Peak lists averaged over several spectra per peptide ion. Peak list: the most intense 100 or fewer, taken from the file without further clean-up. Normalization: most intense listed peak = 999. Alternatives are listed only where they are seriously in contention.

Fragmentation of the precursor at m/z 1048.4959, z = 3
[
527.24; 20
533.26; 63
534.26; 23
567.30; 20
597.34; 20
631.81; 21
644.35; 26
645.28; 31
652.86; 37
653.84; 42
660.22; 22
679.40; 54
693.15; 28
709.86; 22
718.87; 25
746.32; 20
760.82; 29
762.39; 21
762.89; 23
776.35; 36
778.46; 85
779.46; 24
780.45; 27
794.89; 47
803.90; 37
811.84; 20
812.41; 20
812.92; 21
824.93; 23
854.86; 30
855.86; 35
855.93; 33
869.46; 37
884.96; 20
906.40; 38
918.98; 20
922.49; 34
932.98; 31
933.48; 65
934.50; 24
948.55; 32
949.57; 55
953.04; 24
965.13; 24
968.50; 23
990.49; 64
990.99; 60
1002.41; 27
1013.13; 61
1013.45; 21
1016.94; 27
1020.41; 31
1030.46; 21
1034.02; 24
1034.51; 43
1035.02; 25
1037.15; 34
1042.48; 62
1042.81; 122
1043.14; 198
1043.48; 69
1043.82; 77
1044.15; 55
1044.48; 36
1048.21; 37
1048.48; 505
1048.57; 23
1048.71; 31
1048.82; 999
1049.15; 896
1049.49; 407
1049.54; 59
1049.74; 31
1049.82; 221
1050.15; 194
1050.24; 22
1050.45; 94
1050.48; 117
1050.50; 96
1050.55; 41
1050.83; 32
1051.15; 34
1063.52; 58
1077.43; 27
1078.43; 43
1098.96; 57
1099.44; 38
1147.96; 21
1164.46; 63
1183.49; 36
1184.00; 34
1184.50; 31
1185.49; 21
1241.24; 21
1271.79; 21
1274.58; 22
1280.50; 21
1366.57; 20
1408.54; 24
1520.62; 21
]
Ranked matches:
  MLHIALVGINNQMSTLQDSGDEDQTQER [99%]
PTMs: none; Chemical formula: C128H211N39O49S2; Matched intensity: 63%; Order taken from the database: M1-L6, G8-I9, N10-Q12, S14-T15, L16-Q17, D21-E22, D23-Q24, T25-R28
Labelled peaks: {"1048.82": "precursor+++ M+1", "1049.15": "precursor+++ M+2", "1048.48": "precursor+++", "1049.49": "precursor+++ M+3", "1043.14": "precursor-H2O+++ M+2", "1042.81": "precursor-H2O+++ M+1", "778.46": "b7+", "1043.48": "precursor-H2O+++ M+3", "933.48": "b17++ M+1", "990.49": "b18++", "1164.46": "y10+", "533.26": "y4+", "1042.48": "precursor-H2O+++", "990.99": "b18++ M+1", "679.40": "b6+", "1034.51": "b19++ M+1", "803.90": "b15-NH3++", "652.86": "b12++", "1183.49": "y21++", "776.35": "y6+", "1184.00": "y21++ M+1", "948.55": "b9+", "1184.50": "y21++ M+2", "1020.41": "y8+", "932.98": "b17++", "854.86": "y15++", "760.82": "y13++", "1002.41": "y8-H2O+", "1077.43": "y9+", "644.35": "b12-NH3++", "1035.02": "b19++ M+2", "779.46": "b7+ M+1", "1034.02": "b19++", "534.26": "y4+ M+1", "709.86": "b13-NH3++", "1520.62": "y13+", "812.41": "b15++"}

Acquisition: Sample from Zea mays. Fragment ions were generated by CID.